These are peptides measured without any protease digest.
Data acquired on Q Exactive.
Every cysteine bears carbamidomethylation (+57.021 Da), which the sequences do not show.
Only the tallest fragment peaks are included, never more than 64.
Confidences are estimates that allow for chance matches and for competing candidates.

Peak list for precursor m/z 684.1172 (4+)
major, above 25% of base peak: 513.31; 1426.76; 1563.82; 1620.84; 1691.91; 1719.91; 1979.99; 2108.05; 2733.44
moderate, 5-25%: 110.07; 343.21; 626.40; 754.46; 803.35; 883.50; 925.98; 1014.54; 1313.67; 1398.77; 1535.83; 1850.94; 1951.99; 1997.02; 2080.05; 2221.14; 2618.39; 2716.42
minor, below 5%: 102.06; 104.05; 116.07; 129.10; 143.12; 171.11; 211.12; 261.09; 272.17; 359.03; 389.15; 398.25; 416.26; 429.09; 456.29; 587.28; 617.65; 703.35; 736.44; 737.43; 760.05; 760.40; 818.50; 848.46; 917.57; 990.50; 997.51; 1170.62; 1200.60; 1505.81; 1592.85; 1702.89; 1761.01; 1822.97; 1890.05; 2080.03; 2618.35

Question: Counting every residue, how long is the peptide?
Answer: A total of 24 residues.

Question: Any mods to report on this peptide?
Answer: Negative.

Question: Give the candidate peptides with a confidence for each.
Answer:
  DRVSETDIQRLLHGVMEQLGIARP, very strong, 99%

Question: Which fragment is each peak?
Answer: imm E (102.06), imm M (104.05), imm H (110.07), y1 (116.07), int LG-CO (143.12), int LG (171.11), int ME (261.09), y2 (272.17), y3 (343.21), int MEQ (389.15), int IQR (398.25), y4 (456.29), y5 (513.31), b5 (587.28), b16+++ (617.65), y6 (626.40), b18+++ (703.35), y7-NH3 (737.43), y7 (754.46), b20+++ (760.05), b7 (803.35), y8 (883.50), b16++ (925.98), b17++ (990.50), y9-NH3 (997.51), y9 (1014.54), y11 (1170.62), b10 (1200.60), b11 (1313.67), a12 (1398.77), b12 (1426.76), a13 (1535.83), b13 (1563.82), a14 (1592.85), b14 (1620.84), a15 (1691.91), b15-NH3 (1702.89), b15 (1719.91), a16 (1822.97), b16 (1850.94), a17 (1951.99), b17 (1979.99), a18 (2080.05), b18 (2108.05), b19 (2221.14), b23 (2618.39), precursor (2733.44)

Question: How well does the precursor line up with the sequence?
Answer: The theoretical value, m/z 684.1171, yields a relative error of +0.2 ppm.